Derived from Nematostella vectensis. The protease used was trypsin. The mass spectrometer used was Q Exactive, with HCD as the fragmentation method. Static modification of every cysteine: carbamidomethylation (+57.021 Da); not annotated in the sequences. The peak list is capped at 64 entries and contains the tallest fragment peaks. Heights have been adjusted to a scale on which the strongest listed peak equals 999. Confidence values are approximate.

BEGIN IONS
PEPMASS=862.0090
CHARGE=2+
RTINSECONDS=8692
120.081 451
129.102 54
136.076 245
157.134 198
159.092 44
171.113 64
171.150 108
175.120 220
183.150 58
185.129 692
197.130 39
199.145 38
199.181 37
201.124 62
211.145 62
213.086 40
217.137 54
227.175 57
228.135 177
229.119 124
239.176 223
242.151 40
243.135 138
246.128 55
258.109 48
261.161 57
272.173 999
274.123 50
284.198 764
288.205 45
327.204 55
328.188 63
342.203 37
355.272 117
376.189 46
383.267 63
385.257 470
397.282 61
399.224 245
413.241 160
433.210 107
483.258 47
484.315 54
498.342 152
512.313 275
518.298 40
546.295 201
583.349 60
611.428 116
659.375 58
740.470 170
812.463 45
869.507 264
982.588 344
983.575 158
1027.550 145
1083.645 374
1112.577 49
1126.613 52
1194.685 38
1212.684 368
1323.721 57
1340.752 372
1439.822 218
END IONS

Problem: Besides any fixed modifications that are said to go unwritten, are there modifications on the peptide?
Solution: No, none.

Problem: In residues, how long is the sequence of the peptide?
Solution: It has 15 residues.

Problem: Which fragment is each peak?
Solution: 175.120 y1 +R; 272.173 y2 +P; 385.257 y3 +I; 498.342 y4 +L; 611.428 y5 +L; 740.470 y6 +E; 869.507 y7 +E; 982.588 y8 +L; 1083.645 y9 +T; 1212.684 y10 +E; 1340.752 y11 +Q; 1439.822 y12 +V; 185.129 b2 +LA; 284.198 b3 +V; 383.267 b4 +V; 1112.577 b10; 1194.685 y10-H2O; 1323.721 y11-NH3; 157.134 a2; 355.272 a4; 171.113 internal-AV; 171.150 internal-VV-CO; 183.150 internal-IP-CO; 199.145 internal-VV; 199.181 internal-LL-CO; 211.145 internal-IP; 227.175 internal-LL; 228.135 internal-VQ; 243.135 internal-LE; 258.109 internal-QE; 327.204 internal-VVQ

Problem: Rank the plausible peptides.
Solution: LAVVQETLEELLIPR, 99%

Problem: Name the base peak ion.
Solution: m/z 272.173: y2, the last 2 residues (PR), charge 1+.

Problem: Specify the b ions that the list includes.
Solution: b2, b3, b4 and b10.

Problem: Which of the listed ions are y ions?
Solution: y1, y2, y3, y4, y5, y6, y7, y8, y9, y10, y11 and y12.